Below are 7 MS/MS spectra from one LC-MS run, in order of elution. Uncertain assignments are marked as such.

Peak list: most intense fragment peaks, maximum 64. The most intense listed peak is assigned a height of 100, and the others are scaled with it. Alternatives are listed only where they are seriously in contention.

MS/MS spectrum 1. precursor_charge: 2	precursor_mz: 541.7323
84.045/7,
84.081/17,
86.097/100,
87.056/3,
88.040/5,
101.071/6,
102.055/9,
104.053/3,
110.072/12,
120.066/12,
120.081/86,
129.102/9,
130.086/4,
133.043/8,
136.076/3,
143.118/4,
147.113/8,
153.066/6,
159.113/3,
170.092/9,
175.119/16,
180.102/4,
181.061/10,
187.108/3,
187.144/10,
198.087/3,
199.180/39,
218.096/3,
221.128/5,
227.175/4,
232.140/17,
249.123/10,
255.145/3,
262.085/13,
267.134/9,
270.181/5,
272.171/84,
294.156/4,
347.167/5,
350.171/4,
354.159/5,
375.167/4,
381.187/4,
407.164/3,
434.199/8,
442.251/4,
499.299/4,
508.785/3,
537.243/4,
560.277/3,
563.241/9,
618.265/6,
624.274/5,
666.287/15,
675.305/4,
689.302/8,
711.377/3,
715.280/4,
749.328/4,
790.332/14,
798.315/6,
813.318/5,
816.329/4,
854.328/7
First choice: VGHSSSC(cam)TFT - 0.85
Mods: carbamidomethylation on C7
Calculated monoisotopic mass: 1081.4499 Da
Peaks accounted for:
102.055: y1-18
110.072: imm H
120.066: y1
120.081: imm F
129.102: a2
133.043: imm C(cam)
249.123: y2-18
267.134: y2
294.156: b3
350.171: y3-18
381.187: b4
537.243: b6-18
715.280: b7
798.315: b8-18
816.329: b8

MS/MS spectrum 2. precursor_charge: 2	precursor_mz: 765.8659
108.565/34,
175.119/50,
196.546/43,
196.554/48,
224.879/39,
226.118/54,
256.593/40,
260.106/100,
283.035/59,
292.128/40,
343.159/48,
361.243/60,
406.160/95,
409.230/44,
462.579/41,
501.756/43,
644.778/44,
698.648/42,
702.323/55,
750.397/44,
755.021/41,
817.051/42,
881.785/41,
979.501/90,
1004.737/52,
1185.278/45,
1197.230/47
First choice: MQYQTQLNNPHR with an M+1 precursor - 0.70
Peaks accounted for:
175.119: y1
260.106: b2
409.230: y3
750.397: y6
979.501: y8

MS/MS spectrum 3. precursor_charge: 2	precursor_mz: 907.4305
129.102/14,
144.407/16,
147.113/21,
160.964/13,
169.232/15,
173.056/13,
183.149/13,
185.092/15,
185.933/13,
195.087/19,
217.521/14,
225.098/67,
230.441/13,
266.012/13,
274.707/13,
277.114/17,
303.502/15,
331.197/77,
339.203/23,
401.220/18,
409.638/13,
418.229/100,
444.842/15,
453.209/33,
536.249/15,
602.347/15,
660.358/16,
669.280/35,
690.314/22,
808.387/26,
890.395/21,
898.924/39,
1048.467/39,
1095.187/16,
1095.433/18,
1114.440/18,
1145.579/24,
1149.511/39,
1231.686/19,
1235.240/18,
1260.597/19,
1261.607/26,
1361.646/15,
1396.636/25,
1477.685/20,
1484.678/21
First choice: HSLDTN(deam)NEGGSVAISPSK - 0.90
Mods: deamidation on N6
Calculated monoisotopic mass: 1812.8490 Da
Peaks accounted for:
129.102: y1-18
147.113: y1
185.092: internal SP
225.098: b2
331.197: y3
418.229: y4
453.209: b4
536.249: b5-18
602.347: y6
669.280: b6
690.314: b14-17^2
898.924: precursor-17^2
1095.433: b11-18
1145.579: y12
1260.597: y13
1261.607: y13 iso1
1361.646: y14
1396.636: b14

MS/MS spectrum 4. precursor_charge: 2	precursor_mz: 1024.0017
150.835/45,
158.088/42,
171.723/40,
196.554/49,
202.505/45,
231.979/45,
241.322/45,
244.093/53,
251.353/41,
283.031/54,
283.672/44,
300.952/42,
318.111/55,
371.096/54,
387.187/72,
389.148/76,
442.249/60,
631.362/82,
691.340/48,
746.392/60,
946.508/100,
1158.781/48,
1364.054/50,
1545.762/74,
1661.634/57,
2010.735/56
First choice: MDAAIEDLNQSLN(deam)LLEEK - 0.90
Mods: deamidation on N13
Calculated monoisotopic mass: 2045.9827 Da
Peaks accounted for:
318.111: b3
387.187: y3-18
389.148: b4
631.362: y5
746.392: y6
946.508: y8
1545.762: y13

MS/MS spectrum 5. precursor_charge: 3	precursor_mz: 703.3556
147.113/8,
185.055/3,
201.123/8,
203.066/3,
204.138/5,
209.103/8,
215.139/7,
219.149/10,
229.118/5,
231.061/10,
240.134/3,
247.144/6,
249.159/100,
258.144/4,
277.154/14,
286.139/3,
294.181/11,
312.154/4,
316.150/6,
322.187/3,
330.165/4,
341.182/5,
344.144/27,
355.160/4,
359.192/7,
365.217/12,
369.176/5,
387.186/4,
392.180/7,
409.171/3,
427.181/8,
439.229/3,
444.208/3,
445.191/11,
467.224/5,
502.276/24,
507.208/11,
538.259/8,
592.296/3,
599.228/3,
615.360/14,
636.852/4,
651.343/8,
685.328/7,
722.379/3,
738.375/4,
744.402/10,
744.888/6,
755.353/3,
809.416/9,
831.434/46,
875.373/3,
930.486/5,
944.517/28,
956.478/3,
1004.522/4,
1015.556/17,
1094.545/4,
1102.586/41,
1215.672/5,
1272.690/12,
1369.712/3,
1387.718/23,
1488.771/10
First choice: YIDDLTN(deam)GLSALSELHAFK - 0.99
Mods: deamidation on N7
Calculated monoisotopic mass: 2107.0474 Da
Peaks accounted for:
147.113: y1
201.123: internal LS
203.066: internal DD-28
209.103: internal HA
215.139: internal LT
229.118: internal ID
231.061: internal DD
240.134: internal GLS-18
249.159: a2
258.144: internal GLS
277.154: b2
286.139: internal N(deam)GL
294.181: y2
312.154: internal DLT-18
322.187: internal LHA
330.165: internal DLT
344.144: internal IDD
359.192: internal SALS
365.217: y3
387.186: internal LTN(deam)G
392.180: b3
445.191: internal DDLT
467.224: internal SELH
502.276: y4
507.208: b4
615.360: y5
636.852: y12^2
744.402: y6
744.888: y14^2
831.434: y7
875.373: b8-18
944.517: y8
1015.556: y9
1102.586: y10
1215.672: y11
1272.690: y12
1369.712: y13-18
1387.718: y13
1488.771: y14

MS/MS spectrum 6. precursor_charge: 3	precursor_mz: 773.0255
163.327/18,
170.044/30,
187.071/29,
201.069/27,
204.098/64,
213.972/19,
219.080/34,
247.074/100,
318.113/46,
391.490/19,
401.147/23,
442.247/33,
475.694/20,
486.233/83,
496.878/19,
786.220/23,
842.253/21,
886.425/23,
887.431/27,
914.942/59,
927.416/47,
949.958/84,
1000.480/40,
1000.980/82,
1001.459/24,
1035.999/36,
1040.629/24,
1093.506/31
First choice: MDATAAELVEERDTALDFLGQ + a sodium ion in place of a proton (+21.982 Da) (site open) - 0.40
Peaks accounted for:
187.071: y2-17
204.098: y2
219.080: a2
247.074: b2
318.113: b3
401.147: b4-18
886.425: y8
927.416: b17^2
949.958: y17^2
1000.480: y18^2
1000.980: y18^2 iso1
1001.459: y9
1035.999: y19^2
1093.506: y20^2

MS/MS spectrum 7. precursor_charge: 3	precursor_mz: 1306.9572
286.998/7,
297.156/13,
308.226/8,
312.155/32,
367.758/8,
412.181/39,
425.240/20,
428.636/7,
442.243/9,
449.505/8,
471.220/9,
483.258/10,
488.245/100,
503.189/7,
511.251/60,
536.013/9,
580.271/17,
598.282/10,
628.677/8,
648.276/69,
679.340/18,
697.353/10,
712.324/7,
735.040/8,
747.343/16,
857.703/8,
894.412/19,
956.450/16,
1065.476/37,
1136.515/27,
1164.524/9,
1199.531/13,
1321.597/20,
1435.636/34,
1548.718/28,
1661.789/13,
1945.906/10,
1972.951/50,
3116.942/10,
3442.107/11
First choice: DPQAVSVC(cam)VDQMETLTGLPDVIINNAAGNFVC(cam)PSER with an M+2 precursor - 0.90
Mods: carbamidomethylation on C8 and carbamidomethylation on C32
Calculated monoisotopic mass: 3915.8441 Da
Peaks accounted for:
297.156: internal PQA
312.155: internal PDV
412.181: b4
425.240: internal LPDV
471.220: y4-17
483.258: a5
488.245: y4
503.189: internal C(cam)VDQ
511.251: b5
580.271: b6-18
598.282: b6
648.276: y5
679.340: b7-18
697.353: b7
747.343: y6
894.412: y7
956.450: b9
1065.476: y9
1136.515: y10
1199.531: b11
1321.597: y12
1435.636: y13
1548.718: y14
1661.789: y15
1972.951: y18

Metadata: The sample was taken from Sparus aurata. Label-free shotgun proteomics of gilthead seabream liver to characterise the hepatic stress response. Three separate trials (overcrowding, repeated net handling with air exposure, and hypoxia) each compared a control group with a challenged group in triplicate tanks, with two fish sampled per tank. Sample conditions: material: liver; trial: net handling; time: 45 days. Peptides were generated by digestion with trypsin. Acquisition instrument: Q Exactive.